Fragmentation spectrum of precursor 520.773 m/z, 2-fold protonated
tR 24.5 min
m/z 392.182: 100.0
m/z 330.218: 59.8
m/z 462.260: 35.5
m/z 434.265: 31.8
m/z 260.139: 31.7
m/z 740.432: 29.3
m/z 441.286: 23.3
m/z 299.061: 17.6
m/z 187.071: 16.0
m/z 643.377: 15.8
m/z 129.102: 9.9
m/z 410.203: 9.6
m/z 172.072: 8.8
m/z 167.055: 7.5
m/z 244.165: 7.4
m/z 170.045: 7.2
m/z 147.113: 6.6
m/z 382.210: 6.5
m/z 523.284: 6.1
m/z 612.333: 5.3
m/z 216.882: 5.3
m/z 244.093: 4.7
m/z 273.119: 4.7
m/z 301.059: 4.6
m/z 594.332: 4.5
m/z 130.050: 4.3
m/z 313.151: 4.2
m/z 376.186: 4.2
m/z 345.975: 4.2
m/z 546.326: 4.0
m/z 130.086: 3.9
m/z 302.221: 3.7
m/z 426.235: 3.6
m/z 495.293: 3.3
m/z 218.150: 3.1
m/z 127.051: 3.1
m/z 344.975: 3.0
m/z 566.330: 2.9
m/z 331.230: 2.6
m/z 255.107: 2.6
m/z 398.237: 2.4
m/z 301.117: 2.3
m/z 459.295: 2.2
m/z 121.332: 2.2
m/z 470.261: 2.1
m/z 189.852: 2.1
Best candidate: GGGEPPSGALAK
Reliability: 99%
Lower-ranked matches: none
Elemental formula: C44H73N13O16 | Theoretical neutral mass: 1039.5298 Da | Matched intensity: 18% | Bond coverage: 8 of 11 | Neutral mass: 1039.531 Da | Residues the ladder does not order: G8-A9
Assignments:
m/z 392.182: 100.0 unknown
m/z 330.218: 59.8 unknown
m/z 462.260: 35.5 unknown
m/z 434.265: 31.8 unknown
m/z 260.139: 31.7 unknown
m/z 740.432: 29.3 y8+
m/z 441.286: 23.3 unknown
m/z 299.061: 17.6 unknown
m/z 187.071: 16.0 unknown
m/z 643.377: 15.8 y7+
m/z 129.102: 9.9 y1-H2O+
m/z 410.203: 9.6 unknown
m/z 172.072: 8.8 b3+
m/z 167.055: 7.5 unknown
m/z 244.165: 7.4 unknown
m/z 170.045: 7.2 unknown
m/z 147.113: 6.6 y1+
m/z 382.210: 6.5 unknown
m/z 523.284: 6.1 unknown
m/z 612.333: 5.3 unknown
m/z 216.882: 5.3 unknown
m/z 244.093: 4.7 unknown
m/z 273.119: 4.7 a4+
m/z 301.059: 4.6 unknown
m/z 594.332: 4.5 unknown
m/z 130.050: 4.3 unknown
m/z 313.151: 4.2 unknown
m/z 376.186: 4.2 unknown
m/z 345.975: 4.2 unknown
m/z 546.326: 4.0 y6+
m/z 130.086: 3.9 y1-NH3+
m/z 302.221: 3.7 unknown
m/z 426.235: 3.6 y9-H2O++
m/z 495.293: 3.3 unknown
m/z 218.150: 3.1 y2+
m/z 127.051: 3.1 unknown
m/z 344.975: 3.0 unknown
m/z 566.330: 2.9 unknown
m/z 331.230: 2.6 y3+
m/z 255.107: 2.6 unknown
m/z 398.237: 2.4 unknown
m/z 301.117: 2.3 b4+
m/z 459.295: 2.2 y5+
m/z 121.332: 2.2 unknown
m/z 470.261: 2.1 unknown
m/z 189.852: 2.1 unknown

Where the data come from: Conditions of this sample: material: conidial surface peptides (trypsin shaving); medium: potato dextrose agar. enzyme=trypsin. Source instrument: Q Exactive HF.